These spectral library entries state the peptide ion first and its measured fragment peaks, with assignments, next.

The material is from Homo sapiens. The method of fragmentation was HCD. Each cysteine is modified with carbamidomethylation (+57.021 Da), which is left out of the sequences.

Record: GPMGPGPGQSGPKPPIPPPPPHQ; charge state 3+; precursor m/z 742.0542
mz 104.054 y 146 id immonium M
mz 127.087 y 396 id a2
mz 129.103 y 147
mz 136.076 y 118
mz 137.117 y 68
mz 147.077 y 131 id y1
mz 155.082 y 493 id b2
mz 155.127 y 110
mz 167.056 y 141
mz 169.134 y 177
mz 226.156 y 116 id int(PK)
mz 233.132 y 586
mz 239.096 y 120
mz 261.127 y 372
mz 267.146 y 152
mz 284.136 y 132 id y2
mz 286.123 y 128 id b3
mz 299.062 y 581
mz 308.199 y 124 id int(PPI)
mz 332.165 y 155
mz 343.144 y 256 id b4
mz 359.028 y 208
mz 381.190 y 132 id y3
mz 385.204 y 784 id y7²⁺
mz 415.039 y 188
mz 429.092 y 126
mz 478.241 y 244 id y4
mz 497.219 y 123 id b6
mz 538.800 y 464 id y10²⁺
mz 571.802 y 114
mz 575.294 y 582 id y5
mz 623.305 y 202 id b14²⁺
mz 628.006 y 126
mz 628.338 y 264
mz 647.013 y 182 id y20³⁺
mz 672.346 y 289 id y6
mz 676.811 y 241
mz 696.346 y 149
mz 701.384 y 109
mz 714.885 y 109 id y14-NH3²⁺
mz 720.677 y 285
mz 728.377 y 455 id b16²⁺
mz 730.374 y 67
mz 731.871 y 132
mz 736.385 y 251
mz 769.400 y 1000 id y7
mz 776.904 y 68 id b17²⁺
mz 796.389 y 157
mz 825.427 y 130 id b18²⁺
mz 832.407 y 108
mz 836.453 y 162
mz 864.467 y 182 id y17²⁺
mz 889.427 y 155
mz 923.408 y 104 id b11
mz 941.504 y 512 id y19²⁺
mz 946.931 y 340
mz 970.015 y 450 id y20²⁺
mz 982.452 y 510
mz 1035.537 y 141 id y21²⁺
mz 1040.032 y 134
mz 1076.594 y 144 id y10
mz 1148.553 y 309 id b13
mz 1171.628 y 106
mz 1455.739 y 192 id b16
Reliability: confident, 99%

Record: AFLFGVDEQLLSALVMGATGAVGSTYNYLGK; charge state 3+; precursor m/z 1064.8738
mz 120.080 y 374 id immonium F
mz 129.101 y 382 id y1-H2O
mz 130.086 y 143 id y1-NH3
mz 136.075 y 127 id immonium Y
mz 147.112 y 217 id y1
mz 159.076 y 66 id int(SA)
mz 186.123 y 216 id y2-H2O
mz 187.106 y 85 id y2-NH3
mz 191.117 y 394 id a2
mz 204.133 y 1000 id y2
mz 212.102 y 77 id int(GAT-H2O)
mz 219.111 y 575 id b2
mz 230.112 y 144 id int(GAT)
mz 233.163 y 104 id int(FL-CO)
mz 260.105 y 59 id int(MGA)
mz 261.158 y 63 id int(FL)
mz 273.158 y 81
mz 278.112 y 175 id int(YN)
mz 287.173 y 126
mz 317.216 y 747 id y3
mz 332.194 y 459 id b3
mz 340.158 y 60
mz 343.141 y 83
mz 373.134 y 72 id int(DEQ)
mz 386.241 y 67
mz 391.195 y 63 id int(NYL)
mz 419.188 y 57 id int(FGVD)
mz 439.227 y 59
mz 441.174 y 68 id int(YNY)
mz 451.268 y 66 id a4
mz 479.263 y 88 id b4
mz 480.278 y 385 id y4
mz 536.280 y 86 id b5
mz 590.330 y 66
mz 594.320 y 339 id y5
mz 599.303 y 66
mz 607.360 y 78 id a6
mz 617.331 y 81
mz 635.351 y 307 id b6
mz 651.836 y 85
mz 668.323 y 100
mz 687.356 y 232
mz 739.358 y 84
mz 752.901 y 122
mz 757.382 y 284 id y6
mz 782.342 y 55
mz 802.434 y 95
mz 858.427 y 201 id y7
mz 902.453 y 66
mz 945.461 y 355 id y8
mz 969.520 y 67
mz 984.470 y 61 id y9-H2O
mz 985.469 y 65 id y9-H2O 13C
mz 1002.482 y 966 id y9
mz 1007.481 y 92 id b9
mz 1101.550 y 276 id y10
mz 1120.561 y 166 id b10
mz 1172.585 y 109 id y11
mz 1229.606 y 226 id y12
mz 1233.639 y 90 id b11
mz 1260.613 y 64
mz 1330.663 y 78 id y13
mz 1373.698 y 70 id b13-H2O
mz 1391.714 y 70 id b13
Reliability: confident, 99%

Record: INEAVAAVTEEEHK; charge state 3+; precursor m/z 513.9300
mz 110.072 y 372 id immonium H
mz 129.103 y 131 id y1-H2O
mz 130.087 y 75 id y1-NH3
mz 136.076 y 305
mz 143.118 y 286 id int(AV-CO)
mz 147.113 y 107 id y1
mz 156.077 y 152
mz 171.113 y 236 id int(AV)
mz 173.093 y 98 id int(EA-CO)
mz 173.129 y 105
mz 183.078 y 77 id int(EA-H2O)
mz 183.113 y 225
mz 199.072 y 82
mz 201.088 y 234 id int(EA)
mz 211.108 y 154 id b2-NH3
mz 216.098 y 133 id int(NE-CO)
mz 226.083 y 131 id int(NE-H2O)
mz 228.135 y 230 id b2
mz 231.098 y 76 id int(TE)
mz 242.150 y 224 id int(AVA)
mz 244.093 y 591 id int(NE)
mz 244.166 y 101
mz 249.098 y 77 id int(EH-H2O)
mz 265.119 y 90
mz 266.162 y 229 id y2-H2O
mz 267.109 y 92 id int(EH)
mz 282.146 y 119 id int(EAV-H2O)
mz 284.172 y 422 id y2
mz 298.104 y 149
mz 300.155 y 97 id int(EAV)
mz 315.130 y 632 id int(NEA)
mz 340.151 y 105 id b3-NH3
mz 353.183 y 84
mz 357.177 y 84 id b3
mz 371.194 y 73 id int(EAVA)
mz 383.193 y 157
mz 386.678 y 103 id y6²⁺
mz 395.203 y 110 id y3-H2O
mz 397.170 y 93
mz 411.187 y 101 id b4-NH3
mz 413.216 y 130 id y3
mz 414.197 y 111 id int(NEAV)
mz 436.211 y 99 id y7²⁺
mz 468.211 y 74
mz 485.236 y 94
mz 507.249 y 150 id y9²⁺
mz 524.251 y 79 id y4-H2O
mz 539.246 y 73
mz 542.257 y 213 id y4
mz 626.245 y 123
mz 644.258 y 77
mz 653.291 y 89 id y5-H2O
mz 671.300 y 245 id y5
mz 672.311 y 82
mz 697.422 y 92
mz 754.338 y 136 id y6-H2O
mz 772.348 y 1000 id y6
mz 853.394 y 74
mz 871.415 y 452 id y7
mz 942.455 y 456 id y8
mz 995.482 y 86 id y9-H2O
mz 1013.493 y 674 id y9
mz 1112.558 y 193 id y10
mz 1183.604 y 98 id y11
Reliability: confident, 99%

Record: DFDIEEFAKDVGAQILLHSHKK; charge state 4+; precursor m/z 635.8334
mz 110.072 y 70 id immonium H
mz 120.081 y 322 id immonium F
mz 129.103 y 174 id y1-H2O
mz 130.066 y 70
mz 130.087 y 49 id y1-NH3
mz 136.076 y 68
mz 147.113 y 43 id y1
mz 157.134 y 29
mz 159.092 y 32
mz 172.076 y 42
mz 175.087 y 128
mz 175.120 y 25
mz 190.086 y 57
mz 201.124 y 255 id int(DI-CO)
mz 215.140 y 41 id int(IE-CO)
mz 217.097 y 77
mz 218.082 y 27
mz 225.099 y 61 id int(HS)
mz 229.119 y 86 id int(DI)
mz 235.108 y 1000 id a2
mz 243.134 y 40 id int(IE)
mz 245.093 y 31 id b2-H2O
mz 259.093 y 66 id int(EE)
mz 263.103 y 156 id b2
mz 266.161 y 49 id int(HK)
mz 275.208 y 45 id y2
mz 353.194 y 26 id int(SHK)
mz 358.161 y 35 id int(DIE)
mz 378.130 y 136 id b3
mz 412.267 y 50 id y3
mz 471.265 y 27
mz 487.204 y 43 id int(DIEE)
mz 490.254 y 26 id int(HSHK)
mz 499.302 y 78 id y4
mz 570.836 y 28
mz 598.014 y 23 id y16³⁺
mz 599.316 y 28
mz 603.336 y 23
mz 616.369 y 27 id y11²⁺
mz 616.871 y 33 id y11²⁺ 13C
mz 641.030 y 26 id y17³⁺
mz 665.903 y 26 id y12²⁺
mz 678.040 y 36
mz 678.376 y 55
mz 684.041 y 103 id y18³⁺
mz 714.414 y 29 id y13-H2O²⁺
mz 716.408 y 37
mz 721.735 y 66 id y19³⁺
mz 749.445 y 120 id y6
mz 754.081 y 23
mz 754.733 y 29
mz 760.080 y 149 id y20³⁺
mz 787.462 y 50 id y14²⁺
mz 822.985 y 55 id y15²⁺
mz 829.505 y 23
mz 862.527 y 138 id y7
mz 896.519 y 62 id y16²⁺
mz 897.507 y 35
mz 948.433 y 44
mz 961.042 y 48 id y17²⁺
mz 975.611 y 48 id y8
mz 1025.565 y 52 id y18²⁺
mz 1231.738 y 31 id y11
mz 1303.625 y 35
Reliability: confident, 99%

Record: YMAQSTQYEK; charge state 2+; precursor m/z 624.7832
mz 101.071 y 271 id immonium Q
mz 102.055 y 72 id immonium E
mz 103.068 y 47
mz 104.054 y 50 id immonium M
mz 110.071 y 351
mz 115.087 y 52
mz 129.103 y 568 id y1-H2O
mz 130.086 y 90 id y1-NH3
mz 133.043 y 275
mz 133.060 y 61
mz 133.409 y 39
mz 136.076 y 698 id immonium Y
mz 147.113 y 229 id y1
mz 167.055 y 85
mz 167.081 y 52
mz 175.090 y 57
mz 175.119 y 208
mz 178.053 y 165
mz 183.076 y 46
mz 200.103 y 258
mz 212.102 y 46
mz 215.203 y 41
mz 219.113 y 1000
mz 221.083 y 92
mz 225.042 y 377
mz 236.139 y 40
mz 239.095 y 698
mz 246.128 y 69
mz 258.144 y 48 id y2-H2O
mz 267.116 y 950 id a2
mz 276.156 y 60 id y2
mz 292.632 y 39
mz 295.107 y 506 id b2
mz 299.062 y 202
mz 313.115 y 92
mz 350.689 y 89
mz 369.120 y 81
mz 411.177 y 48
mz 439.219 y 90 id y3
mz 533.214 y 47
mz 586.603 y 62
mz 616.309 y 53
mz 635.259 y 53
mz 668.326 y 91 id y5
mz 679.290 y 51
mz 682.831 y 46
mz 700.370 y 95
mz 720.378 y 41
mz 737.344 y 50 id y6-H2O
mz 755.356 y 365 id y6
mz 769.406 y 42
mz 797.389 y 69
mz 866.444 y 348
mz 867.461 y 122
mz 883.413 y 75 id y7
mz 919.420 y 51
mz 954.451 y 538 id y8
mz 969.393 y 51
mz 1085.485 y 65 id y9
Reliability: confident, 99%

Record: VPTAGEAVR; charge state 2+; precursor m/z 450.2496
mz 110.071 y 21
mz 129.102 y 233
mz 130.086 y 40
mz 136.075 y 39
mz 145.097 y 25
mz 147.112 y 37
mz 155.081 y 29
mz 158.092 y 20 id y1-NH3
mz 164.920 y 170
mz 169.133 y 142 id a2
mz 171.112 y 111 id int(AV)
mz 171.149 y 92
mz 175.118 y 110 id y1
mz 181.097 y 30 id int(PT-H2O)
mz 197.129 y 141 id b2
mz 199.108 y 190 id int(PT)
mz 199.144 y 47
mz 201.122 y 20
mz 210.949 y 21
mz 215.139 y 24
mz 227.040 y 20
mz 231.096 y 26
mz 247.144 y 32
mz 265.118 y 29
mz 274.187 y 30 id y2
mz 293.111 y 26
mz 306.851 y 37
mz 314.170 y 117
mz 327.164 y 20 id int(PTAG)
mz 329.193 y 37
mz 336.889 y 21
mz 343.184 y 37 id y7-H2O²⁺
mz 345.016 y 24
mz 345.224 y 92 id y3
mz 361.026 y 95
mz 362.024 y 146
mz 363.024 y 247
mz 384.371 y 24
mz 391.711 y 36 id y8-H2O²⁺
mz 396.791 y 92
mz 400.716 y 1000 id y8²⁺
mz 432.084 y 29
mz 443.895 y 84
mz 444.235 y 39
mz 444.563 y 31
mz 464.274 y 40
mz 474.266 y 41 id y4
mz 515.246 y 109
mz 524.260 y 30
mz 528.792 y 26
mz 529.295 y 71
mz 531.285 y 380 id y5
mz 538.243 y 29
mz 567.289 y 414
mz 592.285 y 27
mz 592.785 y 28
mz 601.301 y 34
mz 602.325 y 698 id y6
mz 610.324 y 121
mz 610.825 y 130
mz 659.343 y 35
mz 703.373 y 942 id y7
mz 713.363 y 151
mz 800.427 y 231 id y8
Reliability: confident, 99%